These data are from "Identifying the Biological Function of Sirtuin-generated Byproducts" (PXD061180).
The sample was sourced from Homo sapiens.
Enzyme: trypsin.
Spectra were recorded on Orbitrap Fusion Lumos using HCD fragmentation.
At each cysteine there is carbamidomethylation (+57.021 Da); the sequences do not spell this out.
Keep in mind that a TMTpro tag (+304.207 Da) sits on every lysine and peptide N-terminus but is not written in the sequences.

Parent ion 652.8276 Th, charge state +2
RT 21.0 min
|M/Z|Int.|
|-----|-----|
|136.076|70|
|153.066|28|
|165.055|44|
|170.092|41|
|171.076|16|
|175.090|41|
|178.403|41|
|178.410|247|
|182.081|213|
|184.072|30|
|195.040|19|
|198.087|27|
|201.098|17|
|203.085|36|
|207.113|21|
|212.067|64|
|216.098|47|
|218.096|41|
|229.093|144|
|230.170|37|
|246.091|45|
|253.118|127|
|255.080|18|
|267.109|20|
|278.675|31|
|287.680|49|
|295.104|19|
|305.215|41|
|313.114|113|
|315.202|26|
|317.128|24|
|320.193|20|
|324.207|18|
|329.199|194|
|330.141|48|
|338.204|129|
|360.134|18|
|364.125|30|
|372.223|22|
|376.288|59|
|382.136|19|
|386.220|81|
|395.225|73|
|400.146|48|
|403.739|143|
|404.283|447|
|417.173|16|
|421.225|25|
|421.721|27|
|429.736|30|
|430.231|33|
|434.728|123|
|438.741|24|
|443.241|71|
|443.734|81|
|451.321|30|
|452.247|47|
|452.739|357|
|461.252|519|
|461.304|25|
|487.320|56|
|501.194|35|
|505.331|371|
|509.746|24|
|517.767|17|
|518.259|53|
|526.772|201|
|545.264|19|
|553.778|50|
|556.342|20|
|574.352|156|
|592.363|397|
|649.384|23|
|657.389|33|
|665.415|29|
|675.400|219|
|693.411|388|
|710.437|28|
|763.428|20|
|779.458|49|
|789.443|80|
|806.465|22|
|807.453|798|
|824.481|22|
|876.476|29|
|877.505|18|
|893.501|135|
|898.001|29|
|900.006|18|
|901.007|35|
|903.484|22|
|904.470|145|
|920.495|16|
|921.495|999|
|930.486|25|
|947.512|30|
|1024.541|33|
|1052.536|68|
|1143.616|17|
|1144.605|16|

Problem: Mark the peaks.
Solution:
imm Y: 136.076
internal MA-CO: 175.090
y1: 182.081
internal TN-H2O: 198.087
internal NN-CO: 201.098
internal MA: 203.085
internal TN: 216.098
internal NM-CO: 218.096
internal NN: 229.093
internal NM: 246.091
y2: 253.118
whole tag: 305.215
internal NMA: 317.128
internal TNN: 330.141
internal NNM: 360.134
a1: 376.288
b1: 404.283
internal STNN: 417.173
b2-H2O: 487.320
b2: 505.331
b3-H2O: 574.352
b3: 592.363
a4: 665.415
b4-H2O: 675.400
b4: 693.411
a5: 779.458
b5-H2O: 789.443
b5: 807.453
a6: 893.501
b6-H2O: 903.484
b6-NH3: 904.470
b6: 921.495
a7: 1024.541
b7: 1052.536

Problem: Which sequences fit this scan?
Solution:
#1 VTSTNNMAY | 99%

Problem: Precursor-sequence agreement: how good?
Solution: The computed m/z is 652.8274; the error is therefore +0.3 ppm.

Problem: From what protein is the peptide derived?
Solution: PDZ and LIM domain protein 5 (PDLIM5, Q96HC4), residues 117 to 125.

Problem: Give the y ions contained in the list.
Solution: y1 and y2.